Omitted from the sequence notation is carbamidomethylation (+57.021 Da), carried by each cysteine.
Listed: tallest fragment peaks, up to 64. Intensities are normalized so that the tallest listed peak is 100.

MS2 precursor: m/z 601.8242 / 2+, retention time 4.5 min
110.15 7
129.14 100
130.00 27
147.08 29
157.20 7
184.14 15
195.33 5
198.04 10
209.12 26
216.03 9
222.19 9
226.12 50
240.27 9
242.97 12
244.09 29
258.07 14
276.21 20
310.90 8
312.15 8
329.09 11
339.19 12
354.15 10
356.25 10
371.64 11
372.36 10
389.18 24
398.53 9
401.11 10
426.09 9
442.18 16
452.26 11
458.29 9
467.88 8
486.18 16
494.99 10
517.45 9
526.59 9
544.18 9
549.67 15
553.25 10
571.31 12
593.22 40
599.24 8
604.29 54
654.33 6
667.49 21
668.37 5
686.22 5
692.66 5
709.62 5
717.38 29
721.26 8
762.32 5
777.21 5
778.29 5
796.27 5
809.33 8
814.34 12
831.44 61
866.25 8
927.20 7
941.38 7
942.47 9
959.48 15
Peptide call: DKQNISQLEK
Confidence: confident, 99%
Modified residues: none; Molecular formula: C50H87N15O19; Calculated mass: 1201.6303 Da; Precursor error: +3.0 ppm; Share of listed intensity explained: 58%; Cleavages seen: 8 of 9; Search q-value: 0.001; Stretches of unproven order: D1-K2
Fragment annotation:
110.15 7 ?
129.14 100 y1-18
130.00 27 ?
147.08 29 y1
157.20 7 ?
184.14 15 ?
195.33 5 ?
198.04 10 ?
209.12 26 ?
216.03 9 a2
222.19 9 ?
226.12 50 b2-18
240.27 9 ?
242.97 12 ?
244.09 29 b2
258.07 14 y2-18
276.21 20 y2
310.90 8 ?
312.15 8 ?
329.09 11 ?
339.19 12 ?
354.15 10 b3-18
356.25 10 ?
371.64 11 ?
372.36 10 ?
389.18 24 y3
398.53 9 ?
401.11 10 ?
426.09 9 ?
442.18 16 ?
452.26 11 ?
458.29 9 a4
467.88 8 ?
486.18 16 b4
494.99 10 ?
517.45 9 ?
526.59 9 ?
544.18 9 ?
549.67 15 ?
553.25 10 ?
571.31 12 a5
593.22 40 p-18(2+)
599.24 8 b5
604.29 54 y5
654.33 6 ?
667.49 21 ?
668.37 5 ?
686.22 5 b6
692.66 5 ?
709.62 5 ?
717.38 29 y6
721.26 8 ?
762.32 5 ?
777.21 5 ?
778.29 5 ?
796.27 5 b7-18
809.33 8 ?
814.34 12 b7
831.44 61 y7
866.25 8 ?
927.20 7 ?
941.38 7 y8-18
942.47 9 y8-17
959.48 15 y8

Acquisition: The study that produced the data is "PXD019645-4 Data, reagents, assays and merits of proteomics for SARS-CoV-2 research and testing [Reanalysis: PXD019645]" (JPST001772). Peptides were generated by digestion with trypsin. The peptides were measured on Orbitrap Fusion Lumos. MS2 resolution: low (0.5 m/z tolerance).